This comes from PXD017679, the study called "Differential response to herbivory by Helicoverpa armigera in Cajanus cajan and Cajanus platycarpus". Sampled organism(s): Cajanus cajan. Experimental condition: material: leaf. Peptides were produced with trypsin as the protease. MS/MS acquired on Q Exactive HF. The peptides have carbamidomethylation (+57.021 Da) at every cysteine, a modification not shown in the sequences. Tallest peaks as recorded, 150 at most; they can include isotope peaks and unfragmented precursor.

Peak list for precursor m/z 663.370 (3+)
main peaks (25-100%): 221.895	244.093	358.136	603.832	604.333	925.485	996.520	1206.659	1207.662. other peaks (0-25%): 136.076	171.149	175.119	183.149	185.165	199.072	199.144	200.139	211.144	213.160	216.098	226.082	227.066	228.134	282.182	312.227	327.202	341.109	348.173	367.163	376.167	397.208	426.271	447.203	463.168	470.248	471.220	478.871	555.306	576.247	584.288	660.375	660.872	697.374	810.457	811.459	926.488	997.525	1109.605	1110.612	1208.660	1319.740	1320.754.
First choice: NENLVVIPLADLINHSAR
Posterior probability: 99%
Lower-ranked matches: none
PTMs: none | Formula: C87H146N26O27 | Matched intensity: 85% | Backbone bonds with an ion: 13 of 17 | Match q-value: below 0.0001 | Species: Cajanus cajan
Fragment ions: 171.149 = internal VV-CO; 175.119 = y1; 183.149 = internal IP-CO; 185.165 = internal LV-CO; 199.144 = internal VV; 200.139 = internal NL-CO; 211.144 = internal IP; 213.160 = internal LV; 216.098 = a2; 226.082 = b2-H2O; 227.066 = b2-NH3; 228.134 = internal NL; 244.093 = b2; 282.182 = internal PLA; 312.227 = internal LVV; 327.202 = internal NLV; 341.109 = b3-NH3; 358.136 = b3; 397.208 = internal PLAD; 426.271 = internal NLVV; 470.248 = y4; 471.220 = b4; 555.306 = y10++; 584.288 = y5; 603.832 = y11++; 604.333 = y11++ isotope; 660.375 = y12++; 660.872 = y12++ isotope; 697.374 = y6; 810.457 = y7; 811.459 = y7 isotope; 925.485 = y8; 926.488 = y8 isotope; 996.520 = y9; 997.525 = y9 isotope; 1109.605 = y10; 1110.612 = y10 isotope; 1206.659 = y11; 1207.662 = y11 isotope; 1208.660 = y11 2nd isotope; 1319.740 = y12; 1320.754 = y12 isotope